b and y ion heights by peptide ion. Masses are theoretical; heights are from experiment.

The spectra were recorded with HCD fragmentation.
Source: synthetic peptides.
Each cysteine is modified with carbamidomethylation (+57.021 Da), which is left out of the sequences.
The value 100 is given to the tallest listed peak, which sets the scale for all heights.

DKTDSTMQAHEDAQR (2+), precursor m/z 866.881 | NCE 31
175.119;32% <y1>
244.129;35% <b2>
303.178;12% <y2>
345.177;23% <b3>
374.215;95% <y3>
460.204;50% <b4>
489.242;37% <y4>
543.243;7% <y9++>
547.236;8% <b5>
593.767;5% <y10++>
618.284;55% <y5>
637.283;31% <y11++>
648.284;7% <b6>
694.797;17% <y12++>
745.320;64% <y13++>
755.343;98% <y6>
779.324;12% <b7>
809.368;54% <y14++>
826.380;100% <y7>
907.383;16% <b8>
954.439;75% <y8>
978.420;15% <b9>
1085.479;70% <y9>
1115.479;18% <b10>
1186.527;47% <y10>
1244.521;16% <b11>
1273.559;53% <y11>
1359.548;28% <b12>
1388.586;35% <y12>
1489.634;28% <y13>
1558.644;8% <b14>

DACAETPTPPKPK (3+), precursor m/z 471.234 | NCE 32
147.113;9% <y1>
187.071;18% <b2>
244.166;24% <y2>
283.687;22% <y5++>
347.102;14% <b3>
372.261;2% <y3>
382.737;10% <y7++>
418.139;5% <b4>
433.261;5% <y8++>
469.313;17% <y4>
547.182;4% <b5>
566.366;100% <y5>
613.316;5% <y11++>
648.229;8% <b6>
667.414;10% <y6>
745.282;1% <b7>
764.466;25% <y7>
865.514;6% <y8>
994.557;4% <y9>

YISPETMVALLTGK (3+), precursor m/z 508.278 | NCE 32
147.113;34% <y1>
204.134;19% <y2>
277.155;48% <b2>
305.182;26% <y3>
364.187;29% <b3>
531.350;32% <y5>
590.282;19% <b5>
602.387;100% <y6>
691.330;80% <b6>
701.456;27% <y7>
822.370;81% <b7>

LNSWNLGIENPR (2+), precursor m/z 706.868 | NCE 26
175.119;2% <y1>
228.134;12% <b2>
272.172;15% <y2>
315.166;9% <b3>
386.215;12% <y3>
501.246;4% <b4>
515.257;22% <y4>
549.788;2% <y9++>
593.304;2% <y10++>
615.289;5% <b5>
628.341;11% <y5>
650.326;3% <y11++>
685.363;100% <y6>
728.373;3% <b6>
798.447;33% <y7>
898.478;1% <b8>
912.490;46% <y8>
1098.569;16% <y9>
1185.601;15% <y10>

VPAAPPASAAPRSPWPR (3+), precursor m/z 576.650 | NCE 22
197.128;10% <b2>
268.166;7% <b3>
339.203;29% <b4>
436.255;1% <b5>
646.847;7% <y12++>
695.373;100% <y13++>
730.891;20% <y14++>
766.410;63% <y15++>
814.936;10% <y16++>

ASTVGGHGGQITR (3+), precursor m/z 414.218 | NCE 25
159.076;14% <b2>
175.119;11% <y1>
384.709;12% <y7++>
413.220;9% <y8++>
441.731;100% <y9++>
491.265;66% <y10++>
541.789;62% <y11++>
585.305;23% <y12++>
631.352;10% <y6>
882.454;5% <y9>

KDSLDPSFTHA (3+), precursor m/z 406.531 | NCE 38
227.114;100% <y2>
244.129;44% <b2>
328.162;33% <y3>
330.161;11% <y6++>
331.161;20% <b3>
444.245;14% <b4>
475.230;15% <y4>
559.272;27% <b5>
562.262;19% <y5>
659.315;8% <y6>

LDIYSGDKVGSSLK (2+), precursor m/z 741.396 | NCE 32
147.113;73% <y1>
229.118;63% <b2>
260.197;12% <y2>
342.202;48% <b3>
489.267;13% <y10++>
491.282;31% <y5>
505.266;15% <b4>
570.798;55% <y11++>
590.351;16% <y6>
627.340;38% <y12++>
684.854;23% <y13++>
718.446;20% <y7>
833.473;32% <y8>
890.494;37% <y9>
977.526;100% <y10>
1140.589;59% <y11>

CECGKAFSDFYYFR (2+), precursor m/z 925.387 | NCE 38
175.119;94% <y1>
290.081;65% <b2>
322.187;24% <y2>
450.111;23% <b3>
706.265;24% <b6>
795.382;100% <y5>
997.441;58% <y7>
1144.510;81% <y8>
1215.547;100% <y9>
1400.663;37% <y11>

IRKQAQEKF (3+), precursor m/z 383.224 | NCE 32
166.086;100% <y1>
263.677;42% <b4++>
270.192;41% <b2>
294.181;41% <y2>
299.195;19% <b5++>
398.287;78% <b3>
423.224;18% <y3>
427.746;15% <b7++>
491.793;16% <b8++>
526.346;27% <b4>
597.383;18% <b5>
725.442;28% <b6>
854.484;39% <b7>

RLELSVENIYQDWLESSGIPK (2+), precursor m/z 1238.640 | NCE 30
147.113;9% <y1>
244.166;100% <y2>
357.250;3% <y3>
399.235;7% <b3>
414.271;6% <y4>
501.303;6% <y5>
512.319;2% <b4>
588.335;10% <y6>
698.420;7% <b6>
717.378;5% <y7>
730.873;8% <b12++>
823.912;10% <b13++>
827.462;12% <b7>
830.462;3% <y8>
880.454;6% <b14++>
941.505;9% <b8>
944.976;3% <b15++>
1016.541;9% <y9>
1054.589;20% <b9>
1060.518;2% <b18++>
1217.652;14% <b10>
1345.711;9% <b11>
1460.738;21% <b12>
1759.901;4% <b14>